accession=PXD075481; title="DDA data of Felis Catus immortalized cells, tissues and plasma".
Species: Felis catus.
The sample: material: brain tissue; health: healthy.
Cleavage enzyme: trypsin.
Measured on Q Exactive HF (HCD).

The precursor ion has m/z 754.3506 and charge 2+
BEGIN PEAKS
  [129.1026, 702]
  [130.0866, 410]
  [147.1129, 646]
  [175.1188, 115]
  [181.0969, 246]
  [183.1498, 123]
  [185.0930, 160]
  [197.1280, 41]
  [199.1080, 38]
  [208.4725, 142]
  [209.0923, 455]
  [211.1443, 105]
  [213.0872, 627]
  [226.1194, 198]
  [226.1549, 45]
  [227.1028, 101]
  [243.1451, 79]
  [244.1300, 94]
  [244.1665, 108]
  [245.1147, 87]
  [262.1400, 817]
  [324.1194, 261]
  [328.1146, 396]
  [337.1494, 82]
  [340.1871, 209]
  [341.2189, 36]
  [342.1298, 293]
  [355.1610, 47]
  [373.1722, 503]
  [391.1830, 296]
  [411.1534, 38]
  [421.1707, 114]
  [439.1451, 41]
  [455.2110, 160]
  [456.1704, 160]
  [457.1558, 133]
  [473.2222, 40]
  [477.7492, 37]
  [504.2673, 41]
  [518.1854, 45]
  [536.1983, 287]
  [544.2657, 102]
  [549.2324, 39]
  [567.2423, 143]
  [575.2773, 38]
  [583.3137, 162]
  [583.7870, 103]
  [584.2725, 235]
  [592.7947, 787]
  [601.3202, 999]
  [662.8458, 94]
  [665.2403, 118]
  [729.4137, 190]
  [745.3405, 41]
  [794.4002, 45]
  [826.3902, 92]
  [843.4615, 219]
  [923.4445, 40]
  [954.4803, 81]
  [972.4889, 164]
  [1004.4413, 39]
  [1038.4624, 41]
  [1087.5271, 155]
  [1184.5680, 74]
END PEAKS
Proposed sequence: [-17.0265]-QPDPDENKPIEDK (0.99)
Mods: cyclisation to pyroglutamate on the N-terminus; Chemical formula: C64H98N16O26; Mass error: +1.9 ppm; Backbone bonds with an ion: 11 of 12; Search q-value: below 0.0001; Organism: Felis catus; Measured neutral mass: 1506.687 Da
Fragment assignments: 129.1026 y1-H2O+ | 130.0866 y1-NH3+ | 147.1129 y1+ | 181.0969 a2+ | 183.1498 internal PI-CO | 185.0930 internal PD-CO | 209.0923 b2+ | 211.1443 internal PI | 213.0872 internal PD | 226.1549 internal KP | 243.1451 internal NK | 244.1300 y2-H2O+ | 245.1147 y2-NH3+ | 262.1400 y2+ | 324.1194 b3+ | 328.1146 internal DPD | 340.1871 internal PIE | 342.1298 internal PDE | 373.1722 y3-H2O+ | 391.1830 y3+ | 421.1707 b4+ | 455.2110 internal PIED | 456.1704 internal PDEN | 457.1558 internal DPDE | 477.7492 y8-H2O++ | 504.2673 y4+ | 518.1854 b5-H2O+ | 536.1983 b5+ | 544.2657 y9++ | 583.3137 y5-H2O+ | 583.7870 y10-H2O++ | 592.7947 y10++ | 601.3202 y5+ | 665.2403 b6+ | 729.4137 y6+ | 745.3405 p-H2O++ | 843.4615 y7+ | 954.4803 y8-H2O+ | 1004.4413 b9+ | 1087.5271 y9+